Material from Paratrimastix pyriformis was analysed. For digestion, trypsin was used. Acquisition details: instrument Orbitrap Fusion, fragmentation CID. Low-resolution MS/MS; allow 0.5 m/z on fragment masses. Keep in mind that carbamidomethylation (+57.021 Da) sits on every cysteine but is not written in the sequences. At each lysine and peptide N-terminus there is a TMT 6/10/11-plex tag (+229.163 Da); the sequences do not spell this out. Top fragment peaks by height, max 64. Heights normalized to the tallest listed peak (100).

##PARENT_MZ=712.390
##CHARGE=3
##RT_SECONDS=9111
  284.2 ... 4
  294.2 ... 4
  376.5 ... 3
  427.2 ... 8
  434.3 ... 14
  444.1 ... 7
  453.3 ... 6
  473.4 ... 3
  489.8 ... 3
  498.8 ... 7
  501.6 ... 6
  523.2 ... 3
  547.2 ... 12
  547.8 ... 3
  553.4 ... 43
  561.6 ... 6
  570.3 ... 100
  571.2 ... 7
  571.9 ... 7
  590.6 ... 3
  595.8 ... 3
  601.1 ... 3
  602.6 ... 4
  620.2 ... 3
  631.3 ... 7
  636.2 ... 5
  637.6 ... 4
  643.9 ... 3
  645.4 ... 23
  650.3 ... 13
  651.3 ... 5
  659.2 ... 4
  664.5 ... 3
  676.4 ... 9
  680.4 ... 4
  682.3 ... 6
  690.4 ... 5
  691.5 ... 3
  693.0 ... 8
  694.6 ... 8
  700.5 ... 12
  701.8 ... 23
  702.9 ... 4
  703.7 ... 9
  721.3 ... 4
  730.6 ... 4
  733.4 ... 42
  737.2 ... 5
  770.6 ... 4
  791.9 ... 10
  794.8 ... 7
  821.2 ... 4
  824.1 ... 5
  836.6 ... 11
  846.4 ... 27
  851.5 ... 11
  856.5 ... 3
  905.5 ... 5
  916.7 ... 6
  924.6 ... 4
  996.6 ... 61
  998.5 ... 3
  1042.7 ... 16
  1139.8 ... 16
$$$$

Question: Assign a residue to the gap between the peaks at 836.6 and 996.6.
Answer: The separation is 160.0, consistent with cysteine (C) with carbamidomethylation at residue mass 160.0.

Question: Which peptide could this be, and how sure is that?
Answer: LPIPADCPPVLGELMQR 0.99

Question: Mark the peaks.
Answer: 434.3 y3, 676.4 y5, 733.4 y6, 846.4 y7, 473.4 y8++, 1042.7 y9, 1139.8 y10, 570.3 y10++, 791.9 y14++, 553.4 b3, 836.6 b6, 996.6 b7, 645.4 b10++, 701.8 b11++, 851.5 b14++, 693.0 b11-H2O++, 547.2 y4 or b8++, 650.3 y11++ or b4

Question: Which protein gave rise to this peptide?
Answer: Protein kinase domain-containing protein (PAPYR_8411, A0ABQ8UAN9), residues 1605 to 1621.